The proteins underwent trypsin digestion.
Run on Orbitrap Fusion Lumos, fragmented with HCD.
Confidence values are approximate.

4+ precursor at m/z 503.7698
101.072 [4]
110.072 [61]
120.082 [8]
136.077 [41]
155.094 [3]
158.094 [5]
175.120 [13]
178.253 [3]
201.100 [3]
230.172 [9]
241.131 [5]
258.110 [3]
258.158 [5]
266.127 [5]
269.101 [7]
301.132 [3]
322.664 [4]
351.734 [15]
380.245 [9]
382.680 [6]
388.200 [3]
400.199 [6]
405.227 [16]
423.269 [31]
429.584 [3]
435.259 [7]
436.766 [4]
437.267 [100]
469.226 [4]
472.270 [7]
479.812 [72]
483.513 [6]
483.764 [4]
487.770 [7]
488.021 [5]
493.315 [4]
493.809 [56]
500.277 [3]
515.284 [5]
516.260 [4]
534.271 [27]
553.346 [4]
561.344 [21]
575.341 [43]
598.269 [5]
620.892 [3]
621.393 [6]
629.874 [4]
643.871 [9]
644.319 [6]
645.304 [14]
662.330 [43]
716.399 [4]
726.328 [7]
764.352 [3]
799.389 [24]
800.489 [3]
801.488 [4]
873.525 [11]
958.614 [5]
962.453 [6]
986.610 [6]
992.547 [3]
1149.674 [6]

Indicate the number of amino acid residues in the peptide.
A total of 12 residues.

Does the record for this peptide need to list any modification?
Yes. What should be reported: a TMT 6/10/11-plex tag on the N-terminus, a TMT 6/10/11-plex tag on K1 and oxidation on M11.

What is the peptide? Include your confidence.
{"(+229.16)-K(+229.16)DGNIYHQEFM(+15.99)R": 0.99}

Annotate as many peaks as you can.
* 101.072 = immonium Q
* 110.072 = immonium H
* 120.082 = immonium F
* 136.077 = immonium Y
* 158.094 = y1-NH3
* 175.120 = y1
* 230.172 = intact tag
* 258.110 = internal QE
* 258.158 = y2-CH4SO
* 266.127 = internal HQ
* 301.132 = internal YH
* 351.734 = b2²⁺
* 380.245 = b3²⁺
* 405.227 = y3-CH4SO
* 429.584 = b7³⁺
* 437.267 = b4²⁺
* 469.226 = y3
* 472.270 = b8³⁺
* 487.770 = prec-CH4SO⁴⁺
* 488.021 = prec-CH4SO⁴⁺ M+1
* 493.809 = b5²⁺
* 515.284 = b9³⁺
* 534.271 = y4-CH4SO
* 575.341 = b6²⁺
* 598.269 = y4
* 643.871 = b7²⁺
* 662.330 = y5-CH4SO
* 726.328 = y5
* 799.389 = y6-CH4SO
* 873.525 = b4
* 958.614 = a5
* 962.453 = y7-CH4SO
* 986.610 = b5
* 1149.674 = b6

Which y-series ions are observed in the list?
y1, y3, y4 and y5.

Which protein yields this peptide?
DNA gyrase subunit B (gyrB, B8FXX0), residues 146 to 157.

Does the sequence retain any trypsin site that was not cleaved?
n = 1; after K1.